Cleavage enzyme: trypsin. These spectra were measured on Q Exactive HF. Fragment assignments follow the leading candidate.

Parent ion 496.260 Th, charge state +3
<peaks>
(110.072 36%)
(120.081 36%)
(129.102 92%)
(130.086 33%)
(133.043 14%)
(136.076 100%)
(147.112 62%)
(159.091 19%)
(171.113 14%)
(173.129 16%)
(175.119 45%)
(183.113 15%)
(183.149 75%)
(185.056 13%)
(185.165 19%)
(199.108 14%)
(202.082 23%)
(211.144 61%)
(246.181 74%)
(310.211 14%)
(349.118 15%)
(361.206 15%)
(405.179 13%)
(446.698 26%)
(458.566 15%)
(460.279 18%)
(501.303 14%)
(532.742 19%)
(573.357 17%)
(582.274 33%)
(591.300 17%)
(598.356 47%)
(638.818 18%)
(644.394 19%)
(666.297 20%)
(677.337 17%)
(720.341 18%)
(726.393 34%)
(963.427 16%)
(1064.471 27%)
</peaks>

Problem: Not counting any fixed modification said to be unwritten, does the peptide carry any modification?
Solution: Yes. To be listed: carbamidomethylation on C9.

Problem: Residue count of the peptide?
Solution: The peptide has 12 residues.

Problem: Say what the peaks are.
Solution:
175.119 → y1
591.300 → y4
720.341 → y5
963.427 → y7
1064.471 → y8
532.742 → y8++
582.274 → y9++
638.818 → y10++
458.566 → y11+++
211.144 → b2
183.149 → a2
310.211 → internal-PLV
133.043 → C(cam) immonium

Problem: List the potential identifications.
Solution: IPLVTNEEC[+57.0215]QKR
Reliability: 99%